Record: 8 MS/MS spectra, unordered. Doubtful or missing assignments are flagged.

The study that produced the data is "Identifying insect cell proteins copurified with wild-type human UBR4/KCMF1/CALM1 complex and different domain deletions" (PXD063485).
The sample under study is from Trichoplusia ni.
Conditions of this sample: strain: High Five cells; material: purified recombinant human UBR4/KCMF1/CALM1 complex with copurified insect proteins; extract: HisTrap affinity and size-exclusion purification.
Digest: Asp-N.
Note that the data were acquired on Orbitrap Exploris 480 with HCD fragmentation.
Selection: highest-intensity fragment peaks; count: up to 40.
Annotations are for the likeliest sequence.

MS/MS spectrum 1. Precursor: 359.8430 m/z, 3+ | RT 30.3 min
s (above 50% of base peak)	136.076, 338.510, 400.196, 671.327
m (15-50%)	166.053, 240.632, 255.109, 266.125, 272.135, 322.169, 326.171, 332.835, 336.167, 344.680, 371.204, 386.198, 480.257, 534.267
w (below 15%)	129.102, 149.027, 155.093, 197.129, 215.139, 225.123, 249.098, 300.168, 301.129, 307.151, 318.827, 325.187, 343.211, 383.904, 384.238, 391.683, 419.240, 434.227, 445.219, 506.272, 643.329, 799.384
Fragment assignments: none made
Interpretation: none found

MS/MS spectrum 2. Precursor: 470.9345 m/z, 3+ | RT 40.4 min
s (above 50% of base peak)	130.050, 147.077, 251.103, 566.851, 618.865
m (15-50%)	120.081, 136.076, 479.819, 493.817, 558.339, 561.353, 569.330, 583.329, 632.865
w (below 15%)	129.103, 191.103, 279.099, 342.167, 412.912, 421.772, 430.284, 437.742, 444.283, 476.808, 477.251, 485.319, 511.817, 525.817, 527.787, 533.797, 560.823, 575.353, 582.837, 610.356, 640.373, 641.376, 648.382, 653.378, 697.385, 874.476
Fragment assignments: a2 251.103 | y9(2+) 566.851 | y1-17 130.050 | y1 147.077 | b9(2+) 583.329 | imm(Y) 136.076 | y9-17(2+) 558.339 | b10(2+) 632.865 | y10(2+) 648.382 | b7(2+) 477.251 | y8(2+) 485.319 | y8-17(2+) 476.808 | b8(2+) 533.797 | b2 279.099
Interpretation: DYYARKRLVVQ
Assignment confidence: 98%
Mods: none
Cleavages seen: 7 of 10
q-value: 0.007

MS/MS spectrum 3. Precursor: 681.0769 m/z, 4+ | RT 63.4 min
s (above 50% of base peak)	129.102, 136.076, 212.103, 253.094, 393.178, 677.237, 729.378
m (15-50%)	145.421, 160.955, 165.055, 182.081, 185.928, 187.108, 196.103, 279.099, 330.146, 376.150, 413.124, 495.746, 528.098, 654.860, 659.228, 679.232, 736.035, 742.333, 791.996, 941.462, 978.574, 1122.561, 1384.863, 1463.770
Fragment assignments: imm(Y) 136.076 | b2 253.094 | y3 393.178 | PN internal 212.103 | b5 677.237 | SV internal 187.108 | b5-18 659.228 | b3 413.124 | b13-18(2+) 742.333 | y1 182.081 | y3-17 376.150 | y2-17 279.099
Interpretation: DHC[+57.0215]YTPLKSPSQSVPTKSDSLPNY
Assignment confidence: 60%

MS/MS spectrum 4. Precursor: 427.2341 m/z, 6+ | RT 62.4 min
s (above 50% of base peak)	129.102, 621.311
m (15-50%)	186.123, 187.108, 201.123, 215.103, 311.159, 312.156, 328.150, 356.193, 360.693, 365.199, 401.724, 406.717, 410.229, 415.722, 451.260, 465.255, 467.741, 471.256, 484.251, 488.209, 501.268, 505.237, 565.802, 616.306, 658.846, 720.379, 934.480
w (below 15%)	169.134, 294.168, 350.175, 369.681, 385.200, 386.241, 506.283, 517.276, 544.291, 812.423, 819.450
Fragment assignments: b7(2+) 415.722 | b6-18(2+) 356.193 | b7-18(2+) 406.717 | b5 616.306 | b4 488.209 | PVD internal 312.156 | y7(2+) 410.229 | b8(2+) 465.255 | b6(2+) 365.199 | y7 819.450 | y4 506.283 | b7-18 812.423
Interpretation: DRSEKLTVDSGK[+114.0429]LPVDVVHRPP
Assignment confidence: 85%
Mods: a diglycine remnant of ubiquitin on K12
Cleavages seen: 7 of 21
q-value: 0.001

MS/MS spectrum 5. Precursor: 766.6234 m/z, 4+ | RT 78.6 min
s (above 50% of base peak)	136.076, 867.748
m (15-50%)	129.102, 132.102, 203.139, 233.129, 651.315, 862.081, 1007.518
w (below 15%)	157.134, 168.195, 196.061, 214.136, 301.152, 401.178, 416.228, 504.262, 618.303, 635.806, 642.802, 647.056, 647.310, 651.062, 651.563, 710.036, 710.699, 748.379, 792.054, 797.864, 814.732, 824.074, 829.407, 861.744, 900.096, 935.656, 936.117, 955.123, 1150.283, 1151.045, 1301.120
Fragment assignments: b22(3+) 867.748 | imm(Y) 136.076 | y2 203.139 | y1 132.102 | b9 1007.518 | b22(2+) 1301.120 | b19(3+) 748.379 | b18(3+) 710.036 | b23(3+) 900.096 | b21(3+) 829.407 | b9(2+) 504.262 | b3 301.152
Interpretation: DGKKDFTSKPTYTKFHVFDENDPYAI
Assignment confidence: 90%
Mods: none
Cleavages seen: 9 of 25
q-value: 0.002

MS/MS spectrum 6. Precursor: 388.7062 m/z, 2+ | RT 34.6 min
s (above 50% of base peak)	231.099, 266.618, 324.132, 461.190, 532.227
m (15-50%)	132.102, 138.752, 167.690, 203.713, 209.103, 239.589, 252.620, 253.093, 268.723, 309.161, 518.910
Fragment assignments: b4 461.190 | b5 532.227 | b4(2+) 231.099 | b5(2+) 266.618 | b3 324.132 | y1 132.102 | HA internal 209.103 | b2 253.093
Interpretation: DHAHALI
Assignment confidence: 90%
Mods: none
Cleavages seen: 5 of 6
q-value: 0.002

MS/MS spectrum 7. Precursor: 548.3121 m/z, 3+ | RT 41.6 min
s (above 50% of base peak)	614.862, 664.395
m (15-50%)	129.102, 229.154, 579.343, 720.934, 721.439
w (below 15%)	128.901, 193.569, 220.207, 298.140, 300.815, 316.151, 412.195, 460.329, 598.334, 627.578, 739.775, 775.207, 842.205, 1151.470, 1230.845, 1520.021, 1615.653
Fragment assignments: y11(2+) 614.862 | y12(2+) 664.395 | y10(2+) 579.343 | y13(2+) 13C 721.439 | y13(2+) 720.934 | b3 316.151 | b3-18 298.140
Interpretation: DSLVAAAKDRKARLE
Assignment confidence: 90%
Mods: none
Cleavages seen: 4 of 14
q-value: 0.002

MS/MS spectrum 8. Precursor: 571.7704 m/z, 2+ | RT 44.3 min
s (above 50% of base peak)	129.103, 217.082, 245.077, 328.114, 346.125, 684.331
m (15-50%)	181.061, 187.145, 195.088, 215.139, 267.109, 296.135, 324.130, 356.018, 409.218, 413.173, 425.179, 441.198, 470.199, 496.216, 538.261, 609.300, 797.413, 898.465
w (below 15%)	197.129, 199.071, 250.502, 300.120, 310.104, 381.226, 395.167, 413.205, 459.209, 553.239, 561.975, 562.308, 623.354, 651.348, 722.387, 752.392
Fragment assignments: b2 245.077 | b3-18 328.114 | a2 217.082 | b3 346.125 | y7 684.331 | TL-28 internal 187.145 | TGH internal 296.135 | b4-18 441.198 | y5 470.199 | TGHE internal 425.179 | y8 797.413 | TL internal 215.139 | GHE internal 324.130 | ITGH internal 409.218 | y9 898.465 | HE internal 267.109 | GH internal 195.088 | y6-18 553.239 | TL-18 internal 197.129 | b4 459.209 | y4-18 395.167
Interpretation: DETLITGHEAG
Assignment confidence: 99%
Mods: none
Cleavages seen: 4 of 10
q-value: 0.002